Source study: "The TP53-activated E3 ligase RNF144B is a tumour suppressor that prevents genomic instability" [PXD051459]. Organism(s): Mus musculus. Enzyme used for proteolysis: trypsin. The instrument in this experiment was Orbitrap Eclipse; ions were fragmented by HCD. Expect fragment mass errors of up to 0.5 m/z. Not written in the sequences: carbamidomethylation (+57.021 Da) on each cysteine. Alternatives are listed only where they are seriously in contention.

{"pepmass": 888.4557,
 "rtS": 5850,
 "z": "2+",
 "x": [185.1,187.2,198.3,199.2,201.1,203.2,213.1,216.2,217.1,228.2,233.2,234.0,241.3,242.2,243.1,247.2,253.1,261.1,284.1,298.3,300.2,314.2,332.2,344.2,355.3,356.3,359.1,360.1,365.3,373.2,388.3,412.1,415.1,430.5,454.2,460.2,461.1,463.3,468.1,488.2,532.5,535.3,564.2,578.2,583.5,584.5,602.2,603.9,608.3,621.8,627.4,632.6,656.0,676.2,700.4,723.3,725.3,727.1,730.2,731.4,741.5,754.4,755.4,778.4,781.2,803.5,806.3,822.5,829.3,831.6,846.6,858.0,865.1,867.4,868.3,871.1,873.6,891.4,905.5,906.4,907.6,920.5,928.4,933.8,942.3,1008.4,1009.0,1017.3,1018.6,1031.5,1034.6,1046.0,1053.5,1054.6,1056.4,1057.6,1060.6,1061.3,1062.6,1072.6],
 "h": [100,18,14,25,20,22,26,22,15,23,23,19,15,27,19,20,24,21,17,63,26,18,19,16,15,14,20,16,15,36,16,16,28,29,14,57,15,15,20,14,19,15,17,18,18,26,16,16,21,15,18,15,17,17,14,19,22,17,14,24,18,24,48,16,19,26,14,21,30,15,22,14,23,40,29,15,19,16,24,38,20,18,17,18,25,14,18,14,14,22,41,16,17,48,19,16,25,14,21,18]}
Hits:
1. LALFYDWLFFSPEK 99%
Molecular formula: C91H122N16O21
Share of listed intensity explained: 19%
Bond coverage: 8 of 13
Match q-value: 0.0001
Observed mass: 1774.897 Da
Order taken from the database: L1-A2, F4-Y5, P12-K14
Fragment annotation: 373.2 (y3) | 460.2 (y4) | 754.4 (y6) | 867.4 (y7) | 1053.5 (y8) | 185.1 (b2) | 298.3 (b3) | 608.3 (b5) | 723.3 (b6) | 891.4 (b7-H2O) | 461.1 (y4 13C)